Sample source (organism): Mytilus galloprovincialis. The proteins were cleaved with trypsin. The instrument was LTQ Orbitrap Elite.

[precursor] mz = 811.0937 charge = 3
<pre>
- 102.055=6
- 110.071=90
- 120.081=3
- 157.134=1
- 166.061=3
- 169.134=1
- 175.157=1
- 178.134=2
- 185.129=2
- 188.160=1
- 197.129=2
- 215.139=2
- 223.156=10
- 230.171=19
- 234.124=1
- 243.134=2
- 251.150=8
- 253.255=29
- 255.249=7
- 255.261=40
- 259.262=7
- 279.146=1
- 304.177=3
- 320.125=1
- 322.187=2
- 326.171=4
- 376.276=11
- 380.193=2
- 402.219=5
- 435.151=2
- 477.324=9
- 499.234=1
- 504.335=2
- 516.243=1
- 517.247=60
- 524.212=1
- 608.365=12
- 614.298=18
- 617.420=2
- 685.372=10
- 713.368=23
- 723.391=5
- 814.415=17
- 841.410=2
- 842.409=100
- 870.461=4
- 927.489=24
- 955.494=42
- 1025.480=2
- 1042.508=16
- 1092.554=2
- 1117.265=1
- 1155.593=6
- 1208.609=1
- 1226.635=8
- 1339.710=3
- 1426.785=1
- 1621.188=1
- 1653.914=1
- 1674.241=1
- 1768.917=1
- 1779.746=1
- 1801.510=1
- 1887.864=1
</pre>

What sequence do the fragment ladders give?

From precursor m/z 811.0937 and charge 3+, the neutral mass comes to 2430.259 Da.

y ions, from the C-terminus, starting at water plus a proton (19.018):
y1 376.276: +357.258 = K(+229.16)
y2 477.324: +101.048 = T
y3 608.365: +131.041 = M
y4 723.391: +115.026 = D
y5 870.461: +147.070 = F
y6 927.489: +57.028 = G
y7 1042.508: +115.019 = perhaps D
y8 1155.593: +113.085 = L/I
y9 1226.635: +71.042 = A
y10 1339.710: +113.075 = L/I
How far from the last y ion to MH+? 1091.56 = an unread stretch

b ions, from the N-terminus, starting at a proton (1.007):
b2 402.219: +401.212 = a gap that may be D + G, after taking off the terminal +229.16 (this step gives no order)
b3 517.247: +115.028 = D
b4 614.298: +97.051 = P
b5 713.368: +99.070 = V
b6 842.409: +129.041 = E
b7 955.494: +113.085 = L/I
b8 1092.554: +137.060 = H

Result: [gap 401.212]DPVELHLAL[gap 115.019]GFDMTK(tmt), incomplete where a mass is shown. L is written for L/I.

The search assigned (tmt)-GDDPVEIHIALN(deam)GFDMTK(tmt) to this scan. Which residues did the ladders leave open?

The gap of 401.212 is (tmt)-GD, calculated 401.211.
The gap of 115.019 is N(deam), calculated 115.027.
Calculated mass 2430.251 Da; observed 2430.259 Da.

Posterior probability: 99%
Marked peaks: 102.055 = imm E; 110.071 = imm H; 120.081 = imm F; 157.134 = int(IA-28); 169.134 = int(PV-28); 185.129 = int(IA); 197.129 = int(PV); 215.139 = int(EI-28); 223.156 = int(IH-28); 230.171 = cleaved tag; 243.134 = int(EI); 251.150 = int(IH); 320.125 = int(N(deam)GF); 322.187 = int(HIA); 326.171 = int(PVE); 376.276 = y1; 380.193 = int(EIH); 402.219 = b2; 435.151 = int(N(deam)GFD); 477.324 = y2; 499.234 = b3-18; 517.247 = b3; 608.365 = y3; 614.298 = b4; 685.372 = a5; 713.368 = b5; 723.391 = y4; 814.415 = a6; 842.409 = b6; 870.461 = y5; 927.489 = y6; 955.494 = b7; 1025.480 = y7-17; 1042.508 = y7; 1092.554 = b8; 1155.593 = y8; 1208.609 = y9-18; 1226.635 = y9; 1339.710 = y10